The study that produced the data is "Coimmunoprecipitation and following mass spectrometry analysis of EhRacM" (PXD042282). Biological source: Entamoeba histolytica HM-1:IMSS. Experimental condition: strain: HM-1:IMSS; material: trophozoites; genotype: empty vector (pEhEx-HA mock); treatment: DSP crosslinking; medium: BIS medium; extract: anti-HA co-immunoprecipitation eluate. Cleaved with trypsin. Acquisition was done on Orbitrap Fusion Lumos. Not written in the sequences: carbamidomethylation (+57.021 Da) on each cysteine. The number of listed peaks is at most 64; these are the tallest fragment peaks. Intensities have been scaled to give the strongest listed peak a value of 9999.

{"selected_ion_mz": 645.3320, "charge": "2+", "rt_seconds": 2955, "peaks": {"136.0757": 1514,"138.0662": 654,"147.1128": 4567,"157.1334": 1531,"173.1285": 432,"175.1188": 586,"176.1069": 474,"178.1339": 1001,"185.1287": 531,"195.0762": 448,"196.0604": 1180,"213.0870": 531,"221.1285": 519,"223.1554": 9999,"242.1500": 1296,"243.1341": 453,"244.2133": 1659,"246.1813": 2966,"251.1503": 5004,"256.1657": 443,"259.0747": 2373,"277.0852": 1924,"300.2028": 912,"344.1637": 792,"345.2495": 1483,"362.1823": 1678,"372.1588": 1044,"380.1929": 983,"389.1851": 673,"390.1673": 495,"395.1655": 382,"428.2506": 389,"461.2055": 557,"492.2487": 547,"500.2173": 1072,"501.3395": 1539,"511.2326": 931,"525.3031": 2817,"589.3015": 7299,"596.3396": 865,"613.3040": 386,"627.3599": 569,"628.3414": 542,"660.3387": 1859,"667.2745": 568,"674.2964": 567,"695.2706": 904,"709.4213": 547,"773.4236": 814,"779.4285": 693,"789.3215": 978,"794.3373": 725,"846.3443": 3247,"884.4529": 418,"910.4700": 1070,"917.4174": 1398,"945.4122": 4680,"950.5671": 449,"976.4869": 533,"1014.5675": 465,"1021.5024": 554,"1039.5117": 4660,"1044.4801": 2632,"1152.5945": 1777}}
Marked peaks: 147.1128 y(1) +K, 246.1813 y(2) +V, 345.2495 y(3) +V, 501.3395 y(5) +GV, 779.4285 y(7) +YD, 910.4700 y(8) +M, 1039.5117 y(9) +E, 1152.5945 y(10) +I, 251.1503 b(2) +HI, 380.1929 b(3) +E, 511.2326 b(4) +M, 674.2964 b(5) +Y, 789.3215 b(6) +D, 395.1655 b(6)²⁺, 846.3443 b(7) +G, 945.4122 b(8) +V, 1044.4801 b(9) +V, 1021.5024 y(9)-H2O, 362.1823 b(3)-H2O, 223.1554 a(2), 917.4174 a(8), 243.1341 int(IE), 256.1657 int(GVV), 136.0757 immonium Y
Best match: HIEMYDGVVVK
Probability correct: 99%
Theoretical neutral mass: 1288.6486 Da
Mass error: +0.7 ppm
Bond coverage: 10 of 10
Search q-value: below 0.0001
Measured neutral mass: 1288.649 Da
Order not shown by the fragments: none
Likely interfering peptide: EM[+15.9949]IQLAPPTM[+15.9949]K [z=2] - 277.0852 b(2), 390.1673 b(3), 492.2487 y(4), 589.3015 y(5), 660.3387 y(6), 773.4236 y(7), 1014.5675 y(9)